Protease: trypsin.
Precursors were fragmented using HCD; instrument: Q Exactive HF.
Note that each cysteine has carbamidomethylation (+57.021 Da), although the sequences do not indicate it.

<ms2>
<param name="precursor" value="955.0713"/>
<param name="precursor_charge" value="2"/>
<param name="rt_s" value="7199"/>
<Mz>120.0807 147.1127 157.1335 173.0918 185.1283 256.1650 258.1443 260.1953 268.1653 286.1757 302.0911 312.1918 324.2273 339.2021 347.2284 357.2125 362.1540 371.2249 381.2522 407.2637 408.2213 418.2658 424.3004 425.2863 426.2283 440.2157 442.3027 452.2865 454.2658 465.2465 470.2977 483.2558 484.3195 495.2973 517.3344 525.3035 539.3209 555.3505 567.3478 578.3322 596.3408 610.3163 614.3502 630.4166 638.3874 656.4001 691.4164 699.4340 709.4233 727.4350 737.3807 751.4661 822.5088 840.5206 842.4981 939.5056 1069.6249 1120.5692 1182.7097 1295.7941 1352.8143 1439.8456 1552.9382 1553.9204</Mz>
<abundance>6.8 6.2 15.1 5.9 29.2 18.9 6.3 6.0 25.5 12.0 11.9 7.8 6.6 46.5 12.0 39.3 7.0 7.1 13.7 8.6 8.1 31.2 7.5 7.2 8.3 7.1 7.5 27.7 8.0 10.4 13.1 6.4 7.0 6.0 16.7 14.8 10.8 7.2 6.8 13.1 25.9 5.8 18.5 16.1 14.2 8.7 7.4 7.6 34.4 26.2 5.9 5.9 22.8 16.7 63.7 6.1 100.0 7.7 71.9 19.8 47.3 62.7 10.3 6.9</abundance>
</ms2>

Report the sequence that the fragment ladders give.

Taking the precursor at m/z 955.0713 with its charge of 2+, we get a neutral mass of 1908.128 Da.

y ions: C-terminus first, starting mass water plus a proton (19.018):
y1 147.1127: +128.0949 = K
y2 260.1953: +113.0826 = L/I
y3 347.2284: +87.0331 = S
y4 418.2658: +71.0374 = A
y5 517.3344: +99.0686 = V
y6 630.4166: +113.0822 = L/I
y8 842.4981: +212.0815 = a gap that could be D + P
y10 1069.6249: +227.1268 = a gap that could be A + R, or L/I + N, or Q + V
y11 1182.7097: +113.0848 = L/I
y12 1295.7941: +113.0844 = L/I
y13 1352.8143: +57.0202 = G
y14 1439.8456: +87.0313 = S
y15 1552.9382: +113.0926 = L/I
The last y ion falls 356.20 short of MH+, which corresponds to an unresolved gap

b ladder from the N-terminus, baseline proton = 1.007:
b2 185.1283: +184.1210 = a gap that could be A + L/I
b3 256.1650: +71.0367 = A
b4 357.2125: +101.0475 = T
b5 470.2977: +113.0852 = L/I
b7 614.3502: +144.0525 = a gap that could be G + S
b8 727.4350: +113.0848 = L/I
b9 840.5206: +113.0856 = L/I

What the steps support is [gap 184.1210]ATLSGLL[gap 227.1268][gap 212.0815]LVASLK; they leave the rest open. Leu and Ile weigh the same, so both are written L.

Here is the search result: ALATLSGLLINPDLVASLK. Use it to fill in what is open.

The gap of 184.1210 is AL, calculated 184.121.
The gap of 227.1268 is IN, calculated 227.127.
The gap of 212.0815 is PD, calculated 212.080.
Its calculated mass is 1908.130 Da, and the precursor gives 1908.128.

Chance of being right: 99%
Fragment matches:
ion	m/z
y(1)	147.1127
a(2)	157.1335
internal-AT	173.0918
b(2)	185.1283
b(3)	256.1650
internal-LSG	258.1443
y(2)	260.1953
internal-LAT-H2O	268.1653
internal-LAT	286.1757
b(4)-H2O	339.2021
y(3)	347.2284
b(4)	357.2125
y(4)	418.2658
internal-INPD	440.2157
a(5)	442.3027
b(5)-H2O	452.2865
b(5)	470.2977
y(5)	517.3344
b(6)-H2O	539.3209
b(7)-H2O	596.3408
b(7)	614.3502
y(6)	630.4166
b(8)-H2O	709.4233
b(8)	727.4350
b(9)-H2O	822.5088
b(9)	840.5206
y(8)	842.4981
y(9)-NH3	939.5056
y(10)	1069.6249
y(11)	1182.7097
y(12)	1295.7941
y(13)	1352.8143
y(14)	1439.8456
y(15)	1552.9382